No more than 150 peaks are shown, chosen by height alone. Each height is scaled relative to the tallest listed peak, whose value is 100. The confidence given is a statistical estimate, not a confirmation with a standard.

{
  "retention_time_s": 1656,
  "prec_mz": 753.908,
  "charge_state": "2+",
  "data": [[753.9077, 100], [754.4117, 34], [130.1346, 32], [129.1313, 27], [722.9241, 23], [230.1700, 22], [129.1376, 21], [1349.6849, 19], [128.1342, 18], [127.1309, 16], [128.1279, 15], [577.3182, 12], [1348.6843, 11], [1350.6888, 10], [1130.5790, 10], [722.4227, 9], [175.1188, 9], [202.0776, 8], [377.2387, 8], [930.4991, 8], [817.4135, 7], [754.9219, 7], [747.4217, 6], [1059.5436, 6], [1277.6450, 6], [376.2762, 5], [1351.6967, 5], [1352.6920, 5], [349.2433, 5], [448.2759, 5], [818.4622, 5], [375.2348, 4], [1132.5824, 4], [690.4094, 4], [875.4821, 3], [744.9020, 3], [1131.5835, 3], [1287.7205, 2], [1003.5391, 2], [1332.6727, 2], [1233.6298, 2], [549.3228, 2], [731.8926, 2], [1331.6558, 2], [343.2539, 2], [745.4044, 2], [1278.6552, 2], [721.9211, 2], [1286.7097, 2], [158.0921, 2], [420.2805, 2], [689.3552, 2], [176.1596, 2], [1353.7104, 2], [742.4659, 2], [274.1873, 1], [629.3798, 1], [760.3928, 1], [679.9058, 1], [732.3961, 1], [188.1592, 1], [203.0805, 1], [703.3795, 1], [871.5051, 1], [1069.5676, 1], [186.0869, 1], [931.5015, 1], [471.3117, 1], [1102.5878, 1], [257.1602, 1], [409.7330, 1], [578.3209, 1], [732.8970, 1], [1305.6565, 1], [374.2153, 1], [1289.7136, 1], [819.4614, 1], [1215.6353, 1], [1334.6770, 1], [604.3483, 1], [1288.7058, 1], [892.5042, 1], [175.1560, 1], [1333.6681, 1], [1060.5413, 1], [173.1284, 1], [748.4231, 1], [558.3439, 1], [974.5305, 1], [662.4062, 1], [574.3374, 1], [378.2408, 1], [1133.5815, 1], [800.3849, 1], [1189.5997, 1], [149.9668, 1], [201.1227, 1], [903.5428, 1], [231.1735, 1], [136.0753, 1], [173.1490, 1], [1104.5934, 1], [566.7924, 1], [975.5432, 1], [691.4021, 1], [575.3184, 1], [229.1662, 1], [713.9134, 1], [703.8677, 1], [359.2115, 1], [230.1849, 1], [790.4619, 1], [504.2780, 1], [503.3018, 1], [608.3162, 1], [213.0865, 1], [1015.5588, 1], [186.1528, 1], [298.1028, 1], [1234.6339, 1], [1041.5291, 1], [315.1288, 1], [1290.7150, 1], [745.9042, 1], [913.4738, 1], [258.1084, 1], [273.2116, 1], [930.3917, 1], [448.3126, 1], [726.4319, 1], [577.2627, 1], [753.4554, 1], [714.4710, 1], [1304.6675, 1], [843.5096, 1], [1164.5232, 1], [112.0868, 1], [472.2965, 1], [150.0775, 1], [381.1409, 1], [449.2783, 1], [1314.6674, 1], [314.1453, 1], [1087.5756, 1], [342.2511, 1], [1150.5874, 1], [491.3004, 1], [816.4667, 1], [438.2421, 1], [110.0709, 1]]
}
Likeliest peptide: (+229.16)-FAEIGAGQETVR (0.99)
Theoretical neutral mass: 1505.8041 Da; Observed mass: 1505.801 Da; Residues the ladder does not order: none
What each peak is: 175.1188 y1, 274.1873 y2, 375.2348 y3, 504.2780 y4, 689.3552 y6, 760.3928 y7, 817.4135 y8, 930.4991 y9, 1059.5436 y10, 1130.5790 y11, 377.2387 b1, 448.2759 b2, 577.3182 b3, 747.4217 b5, 818.4622 b6, 875.4821 b7, 1003.5391 b8, 1132.5824 b9, 1233.6298 b10, 158.0921 y1-NH3, 257.1602 y2-NH3, 800.3849 y8-NH3, 913.4738 y9-NH3, 1041.5291 y10-H2O, 349.2433 a1, 420.2805 a2, 549.3228 a3, 790.4619 a6, 975.5432 a8, 1104.5934 a9, 744.9020 prec-H2O^2+, 753.9077 prec^2+, 173.1284 internal-TV-CO, 186.0869 internal-GQ, 201.1227 internal-TV, 258.1084 internal-QE, 314.1453 internal-GAGQ, 315.1288 internal-GQE, 112.0868 R-NH3 immonium, 230.1700 cleaved tag, 127.1309 reporter ion, 128.1279 reporter ion, 128.1342 reporter ion, 129.1313 reporter ion, 129.1376 reporter ion, 130.1346 reporter ion, 231.1735 cleaved tag isotope, 378.2408 b1 isotope, 449.2783 b2 isotope, 578.3209 b3 isotope, 745.4044 prec-H2O^2+ isotope, 745.9042 prec-H2O^2+ 2nd isotope, 748.4231 b5 isotope, 754.4117 prec^2+ isotope, 819.4614 b6 isotope, 931.5015 y9 isotope, 1060.5413 y10 isotope, 1131.5835 y11 isotope, 1133.5815 b9 isotope, 1234.6339 b10 isotope

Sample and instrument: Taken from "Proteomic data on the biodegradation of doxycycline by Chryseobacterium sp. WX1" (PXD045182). The analysed material came from Chryseobacterium sp. P567. Conditions of this sample: strain: WX1; material: cells; time: 24 h; medium: doxycycline degradation medium. The peptides come from proteins digested with trypsin. MS instrument: Orbitrap Exploris 480 | fragmentation: HCD.